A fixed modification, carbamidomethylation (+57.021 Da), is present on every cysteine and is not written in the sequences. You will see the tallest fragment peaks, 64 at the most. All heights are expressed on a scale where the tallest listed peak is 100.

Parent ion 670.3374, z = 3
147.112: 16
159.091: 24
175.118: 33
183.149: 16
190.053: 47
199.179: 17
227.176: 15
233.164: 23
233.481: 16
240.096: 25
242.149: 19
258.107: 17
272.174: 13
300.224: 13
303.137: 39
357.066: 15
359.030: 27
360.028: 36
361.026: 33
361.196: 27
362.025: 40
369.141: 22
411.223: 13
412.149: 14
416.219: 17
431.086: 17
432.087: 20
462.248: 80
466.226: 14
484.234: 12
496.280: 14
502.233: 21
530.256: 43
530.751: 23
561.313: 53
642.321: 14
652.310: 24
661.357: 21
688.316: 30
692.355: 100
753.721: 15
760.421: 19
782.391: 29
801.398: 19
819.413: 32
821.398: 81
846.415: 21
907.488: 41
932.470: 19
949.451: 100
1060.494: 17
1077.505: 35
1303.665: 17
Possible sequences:
- TASM[Oxidation]LWLLQQEMVTWR - 99%
Modified residues: oxidation on M4; Theoretical neutral mass: 2007.9910 Da; Intensity explained: 58%; Backbone bonds with an ion: 10 of 15; Protein's organism: Homo sapiens
Fragment matches:
147.112: 16 <unknown>
159.091: 24 <imm(W)>
175.118: 33 <y1>
183.149: 16 <unknown>
190.053: 47 <unknown>
199.179: 17 <int LL-CO>
227.176: 15 <int LL>
233.164: 23 <unknown>
233.481: 16 <unknown>
240.096: 25 <int QE-H2O>
242.149: 19 <int LQ>
258.107: 17 <int QE>
272.174: 13 <unknown>
300.224: 13 <unknown>
303.137: 39 <unknown>
357.066: 15 <unknown>
359.030: 27 <unknown>
360.028: 36 <unknown>
361.026: 33 <unknown>
361.196: 27 <y2>
362.025: 40 <unknown>
369.141: 22 <unknown>
411.223: 13 <unknown>
412.149: 14 <unknown>
416.219: 17 <unknown>
431.086: 17 <unknown>
432.087: 20 <unknown>
462.248: 80 <y3>
466.226: 14 <y7-H2O++>
484.234: 12 <unknown>
496.280: 14 <unknown>
502.233: 21 <b5-H2O>
530.256: 43 <y8-H2O++>
530.751: 23 <y8-NH3++>
561.313: 53 <y4>
642.321: 14 <b6-CH4SO>
652.310: 24 <unknown>
661.357: 21 <unknown>
688.316: 30 <b6-H2O>
692.355: 100 <y5>
753.721: 15 <unknown>
760.421: 19 <unknown>
782.391: 29 <unknown>
801.398: 19 <b7-H2O>
819.413: 32 <b7>
821.398: 81 <y6>
846.415: 21 <unknown>
907.488: 41 <unknown>
932.470: 19 <b8>
949.451: 100 <y7>
1060.494: 17 <y8-NH3>
1077.505: 35 <y8>
1303.665: 17 <y10>

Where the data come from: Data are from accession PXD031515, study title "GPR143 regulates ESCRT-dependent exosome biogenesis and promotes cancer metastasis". The origin of the sample is Homo sapiens. Data were collected on Q Exactive.